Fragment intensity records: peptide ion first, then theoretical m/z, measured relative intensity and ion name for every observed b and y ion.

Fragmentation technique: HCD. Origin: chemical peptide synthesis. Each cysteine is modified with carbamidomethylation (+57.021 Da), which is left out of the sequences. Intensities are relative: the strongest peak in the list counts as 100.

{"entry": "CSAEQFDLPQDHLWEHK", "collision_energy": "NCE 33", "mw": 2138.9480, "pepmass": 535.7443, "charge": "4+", "m_z": [147.113, 207.111, 248.070, 284.172, 300.150, 319.107, 397.196, 413.214, 425.222, 448.150, 482.735, 546.765, 576.208, 595.291, 599.294, 651.833, 709.347, 712.378, 723.277, 782.881, 838.304, 849.437, 964.464, 1092.522, 1189.575], "intensity": [15, 1, 11, 16, 3, 20, 8, 5, 3, 25, 2, 5, 26, 100, 10, 20, 14, 5, 2, 4, 11, 7, 7, 2, 5], "annotation": ["y1", "y3++", "b2", "y2", "y4++", "b3", "y9+++", "y3", "y6++", "b4", "y7++", "y8++", "b5", "y9++", "y4", "y10++", "y11++", "y5", "b6", "y12++", "b7", "y6", "y7", "y8", "y9"]}

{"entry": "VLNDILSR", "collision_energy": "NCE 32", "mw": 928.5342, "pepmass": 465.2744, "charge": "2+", "m_z": [175.119, 213.160, 262.151, 375.235, 442.230, 488.319, 603.346, 717.389, 830.473], "intensity": [7, 12, 6, 15, 2, 25, 20, 100, 23], "annotation": ["y1", "b2", "y2", "y3", "b4", "y4", "y5", "y6", "y7"]}

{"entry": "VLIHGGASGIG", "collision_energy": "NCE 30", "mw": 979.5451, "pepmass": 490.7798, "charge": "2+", "m_z": [189.123, 213.160, 368.211, 396.722, 463.303, 520.324, 577.346, 648.383, 655.316, 735.415, 768.400, 792.436, 881.484], "intensity": [10, 5, 1, 4, 7, 3, 3, 11, 1, 6, 4, 100, 1], "annotation": ["y2", "b2", "b8++", "b9++", "b4", "b5", "b6", "b7", "y8", "b8", "y9", "b9", "y10"]}

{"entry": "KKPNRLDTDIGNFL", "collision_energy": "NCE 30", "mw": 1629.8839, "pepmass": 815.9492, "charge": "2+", "m_z": [132.102, 257.197, 279.170, 354.250, 393.213, 450.235, 534.793, 563.319, 591.336, 619.846, 624.394, 676.868, 678.346, 687.854, 750.402, 751.902, 779.393, 852.505, 953.553, 1068.580, 1163.605, 1181.664, 1238.685, 1352.728, 1374.701], "intensity": [4, 72, 58, 1, 6, 7, 30, 13, 28, 19, 6, 100, 4, 10, 87, 21, 3, 30, 3, 51, 3, 13, 13, 16, 64], "annotation": ["y1", "b2", "y2", "b3", "y3", "y4", "b9++", "y5", "b10++", "b11++", "b5", "b12++", "y6", "y12++", "b13++", "y13++", "y7", "b7", "b8", "b9", "y10", "b10", "b11", "b12", "y12"]}

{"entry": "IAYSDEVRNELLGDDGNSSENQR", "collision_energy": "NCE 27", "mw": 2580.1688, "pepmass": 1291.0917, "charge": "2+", "m_z": [891.391, 1006.418, 1016.470, 1690.792], "intensity": [100, 33, 33, 33], "annotation": ["y8", "y9", "y18++", "b15"]}

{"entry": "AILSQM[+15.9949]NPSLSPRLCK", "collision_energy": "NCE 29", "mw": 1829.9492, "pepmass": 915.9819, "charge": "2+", "m_z": [147.113, 185.128, 298.213, 385.245, 513.303, 659.834, 660.339, 673.381, 723.863, 760.413, 767.379, 774.381, 823.921, 873.497, 960.530, 1057.582, 1071.550, 1171.625, 1318.661, 1446.719, 1533.751, 1646.835], "intensity": [5, 23, 12, 7, 5, 4, 10, 44, 9, 46, 41, 9, 48, 12, 9, 100, 5, 39, 19, 6, 18, 6], "annotation": ["y1", "b2", "b3", "b4", "b5", "y11++", "b6", "y5", "y12++", "y6", "y13++", "b7", "y14++", "y7", "y8", "y9", "b10", "y10", "y11", "y12", "y13", "y14"]}

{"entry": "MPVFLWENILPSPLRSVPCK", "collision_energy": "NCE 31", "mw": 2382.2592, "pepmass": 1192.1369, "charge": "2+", "m_z": [229.101, 307.143, 328.169, 404.196, 475.237, 588.321, 746.398, 774.401, 898.480, 903.443, 955.022, 956.535, 1017.486, 1028.556, 1043.567, 1126.617, 1130.570, 1140.619, 1243.654, 1253.703, 1366.787, 1480.830, 1609.873, 1795.952, 1980.078], "intensity": [4, 6, 17, 76, 19, 20, 10, 11, 6, 13, 6, 9, 11, 7, 4, 7, 16, 100, 9, 39, 9, 14, 9, 4, 3], "annotation": ["b2", "y2", "b3", "y3", "b4", "b5", "y6", "b6", "y15++", "b7", "y16++", "y8", "b8", "y17++", "y9", "y19++", "b9", "y10", "b10", "y11", "y12", "y13", "y14", "y15", "b17"]}

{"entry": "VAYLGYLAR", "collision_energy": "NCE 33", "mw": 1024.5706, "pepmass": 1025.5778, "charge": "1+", "m_z": [171.113, 175.119, 246.156, 334.176, 359.240, 447.260, 504.282, 522.303, 579.325, 667.345, 692.409, 780.429, 851.466, 855.472, 926.509], "intensity": [9, 80, 13, 100, 11, 14, 39, 6, 14, 35, 10, 11, 4, 7, 3], "annotation": ["b2", "y1", "y2", "b3", "y3", "b4", "b5", "y4", "y5", "b6", "y6", "b7", "b8", "y7", "y8"]}

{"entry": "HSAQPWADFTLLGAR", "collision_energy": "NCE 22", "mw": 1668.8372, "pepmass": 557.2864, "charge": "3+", "m_z": [175.119, 208.634, 212.601, 225.098, 246.156, 261.127, 265.176, 296.135, 303.178, 315.700, 354.167, 389.235, 389.685, 416.262, 424.194, 446.748, 447.199, 482.267, 520.733, 521.247, 529.346, 571.257, 623.833, 627.799, 630.393, 684.341, 707.326, 712.852, 777.462, 892.489, 893.390, 963.526, 1040.458, 1141.506, 1149.605, 1254.590], "intensity": [7, 1, 1, 4, 10, 7, 6, 5, 100, 5, 72, 13, 32, 91, 90, 4, 17, 3, 17, 25, 61, 40, 18, 10, 84, 11, 31, 4, 31, 77, 43, 63, 13, 12, 3, 9], "annotation": ["y1", "y4++", "b4++", "b2", "y2", "b5++", "y5++", "b3", "y3", "y6++", "b6++", "y7++", "b7++", "y4", "b4", "y8++", "b8++", "y9++", "b9++", "b5", "y5", "b10++", "y11++", "b11++", "y6", "b12++", "b6", "b13++", "y7", "y8", "b8", "y9", "b9", "b10", "y10", "b11"]}

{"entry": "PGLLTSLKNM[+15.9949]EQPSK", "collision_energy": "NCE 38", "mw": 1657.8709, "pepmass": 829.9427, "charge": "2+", "m_z": [147.113, 155.081, 234.145, 268.166, 331.198, 381.250, 459.256, 482.297, 569.329, 588.299, 696.364, 810.508, 849.377, 977.472, 1090.556, 1177.588, 1200.629, 1278.636, 1328.688], "intensity": [17, 85, 26, 100, 67, 11, 5, 5, 5, 6, 4, 3, 7, 7, 3, 4, 3, 8, 7], "annotation": ["y1", "b2", "y2", "b3", "y3", "b4", "y4", "b5", "b6", "y5", "y12++", "b8", "y7", "y8", "y9", "y10", "b11", "y11", "b12"]}

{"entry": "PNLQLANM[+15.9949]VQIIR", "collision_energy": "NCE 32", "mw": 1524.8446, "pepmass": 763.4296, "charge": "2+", "m_z": [175.119, 212.103, 288.203, 325.187, 401.287, 453.246, 529.346, 566.330, 628.414, 637.367, 751.410, 775.449, 889.492, 960.530, 1073.614, 1201.672, 1314.756, 1428.799], "intensity": [17, 100, 12, 55, 13, 35, 16, 12, 13, 4, 2, 8, 28, 55, 46, 25, 16, 5], "annotation": ["y1", "b2", "y2", "b3", "y3", "b4", "y4", "b5", "y5", "b6", "b7", "y6", "y7", "y8", "y9", "y10", "y11", "y12"]}

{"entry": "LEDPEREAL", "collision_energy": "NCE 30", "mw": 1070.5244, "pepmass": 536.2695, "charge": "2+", "m_z": [132.102, 203.139, 243.134, 357.693, 358.161, 415.206, 435.204, 470.722, 488.283, 617.325, 714.378, 740.357, 829.405, 869.400, 940.437, 958.448], "intensity": [11, 2, 44, 15, 21, 7, 2, 5, 6, 5, 100, 4, 76, 3, 8, 17], "annotation": ["y1", "y2", "b2", "y6++", "b3", "y7++", "b7++", "b8++", "y4", "y5", "y6", "b6", "y7", "b7", "b8", "y8"]}

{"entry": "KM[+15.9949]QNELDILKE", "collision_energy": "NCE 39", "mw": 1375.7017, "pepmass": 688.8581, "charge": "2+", "m_z": [148.060, 276.155, 324.145, 389.239, 404.196, 502.324, 518.239, 617.350, 647.282, 760.366, 875.393, 988.477], "intensity": [6, 100, 6, 16, 3, 3, 3, 6, 16, 9, 37, 9], "annotation": ["y1", "y2", "b5++", "y3", "b3", "y4", "b4", "y5", "b5", "b6", "b7", "b8"]}